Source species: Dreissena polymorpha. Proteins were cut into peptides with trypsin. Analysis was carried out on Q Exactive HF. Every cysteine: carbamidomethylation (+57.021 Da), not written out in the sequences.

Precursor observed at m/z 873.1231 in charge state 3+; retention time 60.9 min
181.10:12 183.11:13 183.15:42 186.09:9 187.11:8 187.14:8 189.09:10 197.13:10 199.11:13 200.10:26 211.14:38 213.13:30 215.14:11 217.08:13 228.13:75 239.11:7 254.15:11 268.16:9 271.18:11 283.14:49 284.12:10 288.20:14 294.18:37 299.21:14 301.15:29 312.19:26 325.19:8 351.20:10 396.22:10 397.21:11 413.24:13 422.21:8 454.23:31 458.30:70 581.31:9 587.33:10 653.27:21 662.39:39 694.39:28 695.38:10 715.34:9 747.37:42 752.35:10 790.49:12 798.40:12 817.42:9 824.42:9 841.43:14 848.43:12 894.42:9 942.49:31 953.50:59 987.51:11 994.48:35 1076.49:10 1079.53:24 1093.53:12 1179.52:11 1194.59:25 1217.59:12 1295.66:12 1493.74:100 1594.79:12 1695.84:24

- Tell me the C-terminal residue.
  Lysine, written K.

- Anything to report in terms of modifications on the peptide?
  Nope.

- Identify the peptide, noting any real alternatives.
    QATLGAGLPITTPTTTVNKVCASGMK 90%

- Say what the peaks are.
  422.21 is y4 | 653.27 is y6 | 752.35 is y7 | 994.48 is y9 | 1093.53 is y10 | 1194.59 is y11 | 1295.66 is y12 | 1493.74 is y14 | 747.37 is y14++ | 1594.79 is y15 | 1695.84 is y16 | 848.43 is y16++ | 953.50 is y18++ | 200.10 is b2 | 301.15 is b3 | 283.14 is b3-H2O | 284.12 is b3-NH3 | 396.22 is b4-H2O | 397.21 is b4-NH3 | 454.23 is b5-NH3 | 581.31 is b7-H2O | 694.39 is b8-H2O | 695.38 is b8-NH3 | 181.10 is internal-TP-H2O | 183.15 is internal-LP-CO | 186.09 is internal-GAG | 187.14 is internal-TL-CO | 197.13 is internal-TL-H2O | 199.11 is internal-TP | 211.14 is internal-LP | 215.14 is internal-TL | 268.16 is internal-GLP | 294.18 is internal-PIT-H2O | 312.19 is internal-PIT | 413.24 is internal-PITT